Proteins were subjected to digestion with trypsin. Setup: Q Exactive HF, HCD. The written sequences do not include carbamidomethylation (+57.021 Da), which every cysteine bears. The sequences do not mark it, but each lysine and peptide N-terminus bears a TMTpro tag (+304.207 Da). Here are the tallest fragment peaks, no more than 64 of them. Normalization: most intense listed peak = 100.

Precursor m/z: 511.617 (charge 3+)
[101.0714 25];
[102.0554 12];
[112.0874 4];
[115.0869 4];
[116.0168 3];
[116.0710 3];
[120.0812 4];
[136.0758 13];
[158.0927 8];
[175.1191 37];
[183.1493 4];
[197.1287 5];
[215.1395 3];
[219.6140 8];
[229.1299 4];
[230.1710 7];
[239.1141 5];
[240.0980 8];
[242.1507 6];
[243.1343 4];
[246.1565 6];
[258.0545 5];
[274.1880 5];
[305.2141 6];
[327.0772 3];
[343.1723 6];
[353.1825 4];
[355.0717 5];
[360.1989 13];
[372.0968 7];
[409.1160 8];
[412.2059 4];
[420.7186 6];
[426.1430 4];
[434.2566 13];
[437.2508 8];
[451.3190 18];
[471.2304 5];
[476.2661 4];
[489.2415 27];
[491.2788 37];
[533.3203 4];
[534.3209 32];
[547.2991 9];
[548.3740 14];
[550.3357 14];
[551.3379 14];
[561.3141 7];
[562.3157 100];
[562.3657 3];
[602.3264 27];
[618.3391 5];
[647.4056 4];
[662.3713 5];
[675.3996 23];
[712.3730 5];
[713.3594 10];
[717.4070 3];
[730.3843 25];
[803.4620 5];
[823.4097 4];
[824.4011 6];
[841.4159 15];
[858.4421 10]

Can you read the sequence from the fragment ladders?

From precursor m/z 511.617 and charge 3+, the neutral mass comes to 1531.829 Da.

Series: y; read from: C-terminus; start: water plus a proton (19.018):
y1 175.1191: +156.1013 = R
y2 246.1565: +71.0374 = A
y3 360.1989: +114.0424 = N
y4 489.2415: +129.0426 = E
y5 602.3264: +113.0849 = L/I
y6 730.3843: +128.0579 = Q
y7 858.4421: +128.0578 = Q
Delta (MH+ - last y): 674.39 = unidentified residues

b-ion ladder, read starting at the N-terminus, from a single proton (1.007):
b1 434.2566: +433.2493 = E with the terminal +304.21
b2 491.2788: +57.0222 = G
b3 562.3157: +71.0369 = A
b4 675.3996: +113.0839 = L/I
b5 803.4620: +128.0624 = Q

Answer: the peptide is EGAIQQLENAR, with calculated mass 1531.828 Da. Caveat: nothing in these steps tells L from I.

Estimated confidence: almost certain
Labelled peaks: immonium Q at 101.0714, immonium E at 102.0554, immonium R-NH3 at 112.0874, y1-NH3 at 158.0927, y1 at 175.1191, internal LE-CO at 215.1395, y2-NH3 at 229.1299, internal IQ at 242.1507, internal LE at 243.1343, y2 at 246.1565, tag ion at 305.2141, y3-NH3 at 343.1723, y3 at 360.1989, y7-H2O++ at 420.7186, b1 at 434.2566, y4-H2O at 471.2304, y4 at 489.2415, b2 at 491.2788, a3 at 534.3209, b3 at 562.3157, y5 at 602.3264, a4 at 647.4056, b4 at 675.3996, y6-H2O at 712.3730, y6-NH3 at 713.3594, y6 at 730.3843, b5 at 803.4620, y7-NH3 at 841.4159, y7 at 858.4421